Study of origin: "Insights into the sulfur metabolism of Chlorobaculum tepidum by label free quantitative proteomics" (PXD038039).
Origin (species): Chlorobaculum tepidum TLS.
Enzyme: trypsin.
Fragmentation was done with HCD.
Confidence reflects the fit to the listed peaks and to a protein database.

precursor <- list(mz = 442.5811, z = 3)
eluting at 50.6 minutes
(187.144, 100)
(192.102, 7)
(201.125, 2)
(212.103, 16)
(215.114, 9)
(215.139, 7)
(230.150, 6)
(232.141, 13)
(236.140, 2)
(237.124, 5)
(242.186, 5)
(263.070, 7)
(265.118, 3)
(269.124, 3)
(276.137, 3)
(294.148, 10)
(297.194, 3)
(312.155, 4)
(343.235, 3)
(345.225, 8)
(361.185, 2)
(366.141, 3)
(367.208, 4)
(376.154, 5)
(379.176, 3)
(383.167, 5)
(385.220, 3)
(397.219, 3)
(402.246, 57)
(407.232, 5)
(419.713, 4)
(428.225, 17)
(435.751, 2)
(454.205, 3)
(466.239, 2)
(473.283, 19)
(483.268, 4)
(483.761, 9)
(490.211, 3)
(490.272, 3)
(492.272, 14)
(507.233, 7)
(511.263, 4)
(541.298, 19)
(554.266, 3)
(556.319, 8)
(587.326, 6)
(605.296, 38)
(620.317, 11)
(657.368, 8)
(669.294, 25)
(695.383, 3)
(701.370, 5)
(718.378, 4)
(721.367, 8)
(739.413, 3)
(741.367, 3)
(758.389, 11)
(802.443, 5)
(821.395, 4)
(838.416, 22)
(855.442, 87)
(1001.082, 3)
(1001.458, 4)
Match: GTAIKPGNNAGLGR
Confidence in the match: very high, 99%
Lower-ranked matches: nothing close
Mods: none | Chemical formula: C55H96N20O18 | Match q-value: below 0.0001 | Protein's organism: Chlorobaculum tepidum | Observed mass: 1324.721 Da | Order not fixed by the main ion series: G1-I4, G13-R14
Peak identities: 212.103 [b3-H2O]; 215.114 [y2-NH3]; 232.141 [y2]; 242.186 [internal IK]; 269.124 [internal PGN]; 345.225 [y3]; 383.167 [internal PGNN]; 385.220 [y4-NH3]; 397.219 [internal KPGN]; 402.246 [y4]; 419.713 [y9-NH3 2+]; 428.225 [y9 2+]; 454.205 [internal PGNNA]; 473.283 [y5]; 483.761 [y10-NH3 2+]; 492.272 [y10 2+]; 587.326 [y6]; 701.370 [y7]; 739.413 [b8]; 741.367 [y8-NH3]; 758.389 [y8]; 838.416 [y9-NH3]; 855.442 [y9]
Probably mixed in: YTLQM[+15.9949]GR, 2+, precursor 442.72. Ions: 265.118 [b2]; 379.176 [y3]; 507.233 [y4]; 620.317 [y5]; 721.367 [y6]